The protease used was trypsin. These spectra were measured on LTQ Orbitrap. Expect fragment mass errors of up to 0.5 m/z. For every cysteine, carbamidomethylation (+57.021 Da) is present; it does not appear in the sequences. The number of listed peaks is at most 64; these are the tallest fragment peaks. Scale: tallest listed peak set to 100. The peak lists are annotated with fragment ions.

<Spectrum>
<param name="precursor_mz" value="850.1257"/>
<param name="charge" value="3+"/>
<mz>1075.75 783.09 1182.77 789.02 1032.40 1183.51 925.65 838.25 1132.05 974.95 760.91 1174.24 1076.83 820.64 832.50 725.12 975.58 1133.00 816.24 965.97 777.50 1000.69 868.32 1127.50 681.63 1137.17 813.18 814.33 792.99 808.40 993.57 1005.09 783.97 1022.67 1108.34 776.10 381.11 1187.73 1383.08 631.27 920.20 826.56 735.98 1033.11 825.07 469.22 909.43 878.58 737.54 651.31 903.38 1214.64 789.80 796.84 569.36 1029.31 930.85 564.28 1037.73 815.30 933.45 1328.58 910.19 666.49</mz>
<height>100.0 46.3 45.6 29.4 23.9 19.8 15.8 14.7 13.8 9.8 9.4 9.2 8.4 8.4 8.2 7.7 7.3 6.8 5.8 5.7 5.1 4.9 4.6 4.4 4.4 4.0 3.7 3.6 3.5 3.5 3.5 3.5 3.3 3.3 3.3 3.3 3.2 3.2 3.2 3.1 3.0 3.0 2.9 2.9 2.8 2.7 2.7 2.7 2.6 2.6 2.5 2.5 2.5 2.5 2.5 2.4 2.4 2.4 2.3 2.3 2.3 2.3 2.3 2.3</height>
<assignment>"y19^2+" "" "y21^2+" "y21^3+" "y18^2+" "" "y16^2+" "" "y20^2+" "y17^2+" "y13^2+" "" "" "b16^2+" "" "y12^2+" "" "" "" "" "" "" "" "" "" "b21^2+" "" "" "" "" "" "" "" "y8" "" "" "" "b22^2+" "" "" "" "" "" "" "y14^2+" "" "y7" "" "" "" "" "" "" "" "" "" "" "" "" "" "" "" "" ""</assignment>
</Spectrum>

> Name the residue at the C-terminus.
That is arginine (R).

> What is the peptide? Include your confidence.
AITLSNVNSEAGLQKLDEYLLTR, probability 0.99

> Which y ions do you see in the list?
y7, y8, y12, y13, y14, y16, y17, y18, y19, y20 and y21.

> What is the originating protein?
Elongation factor 1-delta 2 (Os03g0406200, Q40682), residues 2 to 24 (shared; other genes: 1).